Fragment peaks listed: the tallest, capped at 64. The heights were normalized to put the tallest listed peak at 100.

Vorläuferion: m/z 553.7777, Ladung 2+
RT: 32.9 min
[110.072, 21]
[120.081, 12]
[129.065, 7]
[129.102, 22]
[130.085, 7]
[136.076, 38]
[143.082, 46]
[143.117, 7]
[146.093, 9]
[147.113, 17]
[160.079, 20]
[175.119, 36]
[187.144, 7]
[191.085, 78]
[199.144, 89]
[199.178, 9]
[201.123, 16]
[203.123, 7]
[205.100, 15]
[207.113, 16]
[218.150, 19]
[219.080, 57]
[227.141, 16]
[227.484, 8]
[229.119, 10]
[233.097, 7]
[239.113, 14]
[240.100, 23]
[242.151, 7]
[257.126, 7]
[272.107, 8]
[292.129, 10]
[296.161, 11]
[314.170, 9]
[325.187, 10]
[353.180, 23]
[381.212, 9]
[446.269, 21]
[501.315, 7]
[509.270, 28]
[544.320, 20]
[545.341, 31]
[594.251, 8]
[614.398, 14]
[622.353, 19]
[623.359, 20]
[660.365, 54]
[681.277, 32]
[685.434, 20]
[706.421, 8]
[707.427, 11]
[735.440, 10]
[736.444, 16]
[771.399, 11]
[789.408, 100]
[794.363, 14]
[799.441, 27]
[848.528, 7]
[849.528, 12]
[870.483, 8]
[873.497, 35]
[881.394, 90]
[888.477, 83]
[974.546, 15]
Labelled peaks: y7 at 789.408 | y8 at 888.477 | a2 at 191.085 | b2 at 219.080 | y6 at 660.365 | y1 at 175.119 | y5 at 545.341 | y4 at 446.269 | y7-H2O at 771.399
Match: SMVEDVTGLR (prob. 0.99)
Modifications: none | Formula: C45H79N13O17S | Intensity explained: 33% | Bond coverage: 6 of 9 | From protein: Desmoplakin (DSP, E1BKT9) | Protein positions: 2810-2819 | Neutral mass: 1105.541 Da | Order not shown by the fragments: S1-M2, T7-L9

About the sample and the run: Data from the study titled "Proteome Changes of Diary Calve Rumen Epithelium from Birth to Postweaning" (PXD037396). Sample origin: Bos taurus. Recorded for this sample: strain: Holstein; material: rumen epithelium. Proteins were digested with trypsin. The instrument in this experiment was Q Exactive HF; ions were fragmented by HCD.